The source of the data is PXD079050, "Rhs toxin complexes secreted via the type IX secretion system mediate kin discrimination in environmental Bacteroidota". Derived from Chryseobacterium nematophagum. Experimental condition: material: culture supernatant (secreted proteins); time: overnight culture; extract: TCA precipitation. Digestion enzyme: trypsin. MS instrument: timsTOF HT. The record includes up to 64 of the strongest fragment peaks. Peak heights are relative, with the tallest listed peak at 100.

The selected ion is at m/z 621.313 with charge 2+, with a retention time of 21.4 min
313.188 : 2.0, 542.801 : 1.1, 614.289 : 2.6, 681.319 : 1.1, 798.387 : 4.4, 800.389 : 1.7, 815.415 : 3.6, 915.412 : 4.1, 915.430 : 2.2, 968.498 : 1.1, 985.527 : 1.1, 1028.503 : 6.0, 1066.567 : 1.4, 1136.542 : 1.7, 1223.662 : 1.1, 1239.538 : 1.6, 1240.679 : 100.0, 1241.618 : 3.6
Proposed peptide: NVIDSVHESGGK
How sure: 90%
Formula: C51H84N16O20; Calculated mass: 1240.6048 Da; Explained intensity: 13%; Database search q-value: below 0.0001; Order not shown by the fragments: N1-V2, S5-V6, H7-K12
Interpreted peaks:
y6: 614.289
y8: 800.389
y9: 915.412
y10: 1028.503
parent: 1241.618